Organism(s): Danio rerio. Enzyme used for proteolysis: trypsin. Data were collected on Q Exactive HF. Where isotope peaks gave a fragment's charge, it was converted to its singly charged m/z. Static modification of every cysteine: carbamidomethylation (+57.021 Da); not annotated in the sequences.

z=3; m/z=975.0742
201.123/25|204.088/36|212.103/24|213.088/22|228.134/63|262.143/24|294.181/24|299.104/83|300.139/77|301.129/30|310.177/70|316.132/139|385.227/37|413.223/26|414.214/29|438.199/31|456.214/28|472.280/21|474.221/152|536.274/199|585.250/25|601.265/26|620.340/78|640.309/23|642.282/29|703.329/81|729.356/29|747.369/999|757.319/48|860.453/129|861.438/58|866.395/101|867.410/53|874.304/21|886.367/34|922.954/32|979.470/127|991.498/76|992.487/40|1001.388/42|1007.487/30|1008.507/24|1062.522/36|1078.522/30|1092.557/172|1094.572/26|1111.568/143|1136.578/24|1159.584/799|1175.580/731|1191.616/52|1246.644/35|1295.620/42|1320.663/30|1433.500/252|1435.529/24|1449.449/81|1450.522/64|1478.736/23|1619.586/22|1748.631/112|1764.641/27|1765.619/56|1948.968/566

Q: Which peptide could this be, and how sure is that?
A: KPDDWDEDMDGEWEPAM[Oxidation]IPNPEYK - 0.95

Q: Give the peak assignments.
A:
212.10,int(PN)
213.09,int(PD)
310.18,y2
316.13,int(EW)
438.20,b4-H2O
456.21,b4
536.27,y4
601.27,int(PNPEY)
642.28,b5
729.36,y6-H2O
747.37,y6
757.32,b6
860.45,y7
886.37,b7
1001.39,b8
1007.49,y8
1078.52,y9
1175.58,y10
1433.50,b12
1619.59,b13
1748.63,b14